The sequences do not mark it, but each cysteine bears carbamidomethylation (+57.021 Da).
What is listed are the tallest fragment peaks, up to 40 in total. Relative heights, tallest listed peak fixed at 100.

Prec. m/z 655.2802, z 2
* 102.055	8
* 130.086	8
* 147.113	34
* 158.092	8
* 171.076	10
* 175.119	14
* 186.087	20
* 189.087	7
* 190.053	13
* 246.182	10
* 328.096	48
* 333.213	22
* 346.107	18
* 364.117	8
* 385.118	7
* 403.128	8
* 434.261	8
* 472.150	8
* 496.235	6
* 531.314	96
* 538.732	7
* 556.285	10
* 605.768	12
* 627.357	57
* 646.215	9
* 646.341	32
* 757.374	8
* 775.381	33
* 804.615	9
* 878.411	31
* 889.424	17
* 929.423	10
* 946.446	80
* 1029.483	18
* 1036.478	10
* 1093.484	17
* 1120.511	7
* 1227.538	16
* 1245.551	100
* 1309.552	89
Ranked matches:
1) ESM(ox)GNEDPTSVK: 99%
Molecular formula: C51H84N14O24S; Calculated monoisotopic mass: 1308.5504 Da; Precursor mass error: -3.4 ppm; Explained intensity: 59%; Backbone bonds with an ion: 10 of 11; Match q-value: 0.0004
Peak assignments: y1 +K 147.11, y2 +V 246.18, y3 +S 333.21, y4 +T 434.26, y5 +P 531.31, y6 +D 646.34, y7 +E 775.38, y8 +N 889.42, y9 +G 946.45, y10 +M(ox) 1093.48, b3 +ESM(ox) 364.12, y1-NH3 130.09, y7-H2O 757.37, y9-NH3 929.42, y10-CH4SO 1029.48, y10-NH3^2 538.73, b3-H2O 346.11, b4-H2O 403.13, b6-H2O 646.22, a1 102.06, a2 189.09, prec 1309.55

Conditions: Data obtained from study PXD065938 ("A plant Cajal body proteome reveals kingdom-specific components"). Sample organism: Nicotiana benthamiana. The sample: material: leaf nuclear fractions and isolated Cajal bodies; extract: fluorescence-activated sorted nuclei and particles, crosslink reversed; method: label-free, Orbitrap Exploris 480, top20 HCD; pooled peak list. Enzyme: trypsin. Multiply charged fragments may be listed at their singly charged m/z, since the data were charge-deconvoluted.